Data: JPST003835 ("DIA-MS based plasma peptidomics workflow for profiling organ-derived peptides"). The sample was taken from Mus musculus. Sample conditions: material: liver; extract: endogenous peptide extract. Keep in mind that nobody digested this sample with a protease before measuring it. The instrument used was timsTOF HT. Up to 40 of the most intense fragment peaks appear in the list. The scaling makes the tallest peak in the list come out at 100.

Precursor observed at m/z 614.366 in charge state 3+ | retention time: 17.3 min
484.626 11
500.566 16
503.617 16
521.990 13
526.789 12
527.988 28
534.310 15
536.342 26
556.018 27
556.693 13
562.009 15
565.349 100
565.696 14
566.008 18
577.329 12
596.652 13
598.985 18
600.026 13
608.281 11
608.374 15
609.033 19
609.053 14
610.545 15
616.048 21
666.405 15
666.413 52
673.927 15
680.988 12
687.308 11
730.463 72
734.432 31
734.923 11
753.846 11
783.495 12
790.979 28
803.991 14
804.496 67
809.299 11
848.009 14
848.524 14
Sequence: SFFKPTPKRHKILLE - 90%
Elemental formula: C88H141N23O20
Matched intensity: 23%
Bond coverage: 5 of 14
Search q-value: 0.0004
Protein: Kynureninase (Kynu, Q9CXF0)
Stretches of unproven order: S1-F2, P5-I12, L14-E15
Assigned peaks: 666.413 is y11²⁺, 730.463 is y12²⁺, 803.991 is y13²⁺, 734.432 is b12²⁺, 790.979 is b13²⁺